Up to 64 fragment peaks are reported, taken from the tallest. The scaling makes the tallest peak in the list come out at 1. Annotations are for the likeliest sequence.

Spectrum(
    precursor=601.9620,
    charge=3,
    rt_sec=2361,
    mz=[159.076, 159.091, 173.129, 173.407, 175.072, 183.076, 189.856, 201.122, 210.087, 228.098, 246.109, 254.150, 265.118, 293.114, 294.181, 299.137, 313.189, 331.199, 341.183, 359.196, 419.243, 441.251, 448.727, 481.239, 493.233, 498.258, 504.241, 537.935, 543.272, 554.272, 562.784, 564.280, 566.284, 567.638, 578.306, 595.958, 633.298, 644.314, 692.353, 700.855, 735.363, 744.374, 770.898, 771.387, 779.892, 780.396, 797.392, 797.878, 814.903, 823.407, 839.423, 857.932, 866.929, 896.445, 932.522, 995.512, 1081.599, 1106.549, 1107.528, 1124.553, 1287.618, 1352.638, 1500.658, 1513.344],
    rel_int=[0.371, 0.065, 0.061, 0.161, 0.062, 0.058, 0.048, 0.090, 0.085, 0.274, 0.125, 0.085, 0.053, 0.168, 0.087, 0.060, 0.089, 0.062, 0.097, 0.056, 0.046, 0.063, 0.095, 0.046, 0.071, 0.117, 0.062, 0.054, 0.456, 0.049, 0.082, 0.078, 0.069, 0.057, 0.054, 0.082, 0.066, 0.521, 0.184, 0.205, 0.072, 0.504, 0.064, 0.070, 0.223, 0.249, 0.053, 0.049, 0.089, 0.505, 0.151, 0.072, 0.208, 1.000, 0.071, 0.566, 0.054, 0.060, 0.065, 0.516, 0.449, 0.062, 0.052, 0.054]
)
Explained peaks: 294.181 = y2 +FK, 441.251 = y3 +F, 578.306 = y4 +H, 692.353 = y5 +N, 839.423 = y6 +F, 896.445 = y7 +G, 448.727 = y7^2, 995.512 = y8 +V, 498.258 = y8^2, 1124.553 = y9 +E, 562.784 = y9^2, 1287.618 = y10 +Y, 644.314 = y10^2, 700.855 = y11^2 +L, 744.374 = y12^2 +S, 779.892 = y13^2 +A, 823.407 = y14^2 +S, 866.929 = y15^2 +S, 159.076 = b2 +AS, 246.109 = b3 +S, 1106.549 = y9-18, 1107.528 = y9-17, 554.272 = y9-17^2, 735.363 = y12-18^2, 771.387 = y13-17^2, 814.903 = y14-17^2, 228.098 = b3-18, 299.137 = b4-18, 595.958 = parent-18^3, 173.129 = internal-SL-28, 175.072 = internal-SS, 201.122 = internal-SL, 265.118 = internal-YE-28, 293.114 = internal-YE, 359.196 = internal-SASL, 493.233 = internal-SLYE, 780.396 = y13^2 13C
Rank 1: ASSASLYEVGFNHFFK
Certainty: 0.99
Mods: none
Elemental formula: C85H118N20O24
Theoretical neutral mass: 1802.8628 Da
Share of listed intensity explained: 78%
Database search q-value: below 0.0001
Taxon: Ferrimicrobium acidiphilum
Precursor neutral mass: 1802.864 Da
Specificity: one end was not made by the enzyme
Order taken from the database: F15-K16

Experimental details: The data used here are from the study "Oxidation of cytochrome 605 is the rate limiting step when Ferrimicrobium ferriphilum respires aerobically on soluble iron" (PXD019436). This one is from Ferrimicrobium acidiphilum DSM 19497. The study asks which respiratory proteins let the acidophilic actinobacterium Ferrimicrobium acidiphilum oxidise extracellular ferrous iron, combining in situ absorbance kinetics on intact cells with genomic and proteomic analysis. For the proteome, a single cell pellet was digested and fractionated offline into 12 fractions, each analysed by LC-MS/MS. Experimental condition: strain: DSM 19497; material: cells. The protein sample was treated with trypsin for digestion. The peptide ions were fragmented by HCD; the mass spectrometer was Orbitrap Fusion.